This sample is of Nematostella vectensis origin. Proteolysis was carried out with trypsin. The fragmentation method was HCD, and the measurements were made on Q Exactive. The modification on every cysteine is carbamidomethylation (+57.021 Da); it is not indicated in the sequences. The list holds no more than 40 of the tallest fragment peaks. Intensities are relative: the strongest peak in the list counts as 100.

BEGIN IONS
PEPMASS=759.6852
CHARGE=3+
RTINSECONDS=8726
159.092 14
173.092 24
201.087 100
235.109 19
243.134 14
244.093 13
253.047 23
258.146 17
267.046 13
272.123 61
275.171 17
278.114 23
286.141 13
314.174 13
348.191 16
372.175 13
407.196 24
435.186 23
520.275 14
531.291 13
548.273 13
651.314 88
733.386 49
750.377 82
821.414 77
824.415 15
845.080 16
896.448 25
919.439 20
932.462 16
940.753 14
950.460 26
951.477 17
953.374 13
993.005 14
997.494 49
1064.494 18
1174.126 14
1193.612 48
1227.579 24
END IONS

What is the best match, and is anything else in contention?
AEAYILEEMYNEAVNDFQK
How sure: 99%

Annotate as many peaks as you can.
201.087 = b2, 651.314 = y5, 750.377 = y6, 821.414 = y7, 272.123 = b3, 950.460 = y8, 1227.579 = y10, 173.092 = a2, 435.186 = b4, 278.114 = internal YN, 919.439 = b8, 235.109 = internal AY, 1064.494 = y9, 275.171 = y2, 258.146 = y2-NH3, 348.191 = internal AYI, 932.462 = y8-H2O, 243.134 = internal LE, 520.275 = a5, 548.273 = b5, 372.175 = internal LEE, 244.093 = internal NE

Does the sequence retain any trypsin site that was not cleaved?
Count: 0.

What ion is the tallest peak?
mz=201.087; ion=b2; description=the first 2 residues (AE), charge 1+

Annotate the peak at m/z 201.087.
m/z 201.087 is b2: the first 2 residues (AE), charge 1+.

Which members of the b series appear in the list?
b2, b3, b4, b5 and b8.